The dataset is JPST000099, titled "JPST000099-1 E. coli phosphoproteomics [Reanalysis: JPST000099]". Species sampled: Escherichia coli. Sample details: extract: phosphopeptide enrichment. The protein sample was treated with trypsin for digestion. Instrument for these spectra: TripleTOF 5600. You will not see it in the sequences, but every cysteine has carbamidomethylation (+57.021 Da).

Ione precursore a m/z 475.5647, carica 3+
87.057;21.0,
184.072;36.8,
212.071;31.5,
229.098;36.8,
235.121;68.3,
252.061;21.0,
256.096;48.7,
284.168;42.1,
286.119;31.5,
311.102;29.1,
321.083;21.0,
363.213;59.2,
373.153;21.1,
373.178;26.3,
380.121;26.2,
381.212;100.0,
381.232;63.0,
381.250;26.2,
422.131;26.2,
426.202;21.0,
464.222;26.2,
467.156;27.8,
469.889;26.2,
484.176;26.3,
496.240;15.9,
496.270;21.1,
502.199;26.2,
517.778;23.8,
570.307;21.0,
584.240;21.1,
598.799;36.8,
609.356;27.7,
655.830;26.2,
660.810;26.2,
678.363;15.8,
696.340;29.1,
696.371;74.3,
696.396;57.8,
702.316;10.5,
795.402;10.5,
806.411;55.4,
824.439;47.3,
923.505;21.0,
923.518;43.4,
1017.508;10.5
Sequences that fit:
  NNGSEVQSLDPHK - 99%
Calculated monoisotopic mass: 1423.6692 Da | Error: +2.2 ppm | Intensity explained: 37% | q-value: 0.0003 | Neutral mass: 1423.672 Da | Order not shown by the fragments: S8-D10, P11-K13
What each peak is: a1+ = 87.057, b2-NH3+ = 212.071, b2+ = 229.098, b3+ = 286.119, b4+ = 373.153, internal-GSEV = 373.178, y3+ = 381.232, precursor-NH3+++ = 469.889, b5+ = 502.199, y9-H2O++ = 517.778, b6-NH3+ = 584.240, y11++ = 598.799, y12++ = 655.830, y6-H2O+ = 678.363, y6+ = 696.371, y7+ = 824.439, y8+ = 923.505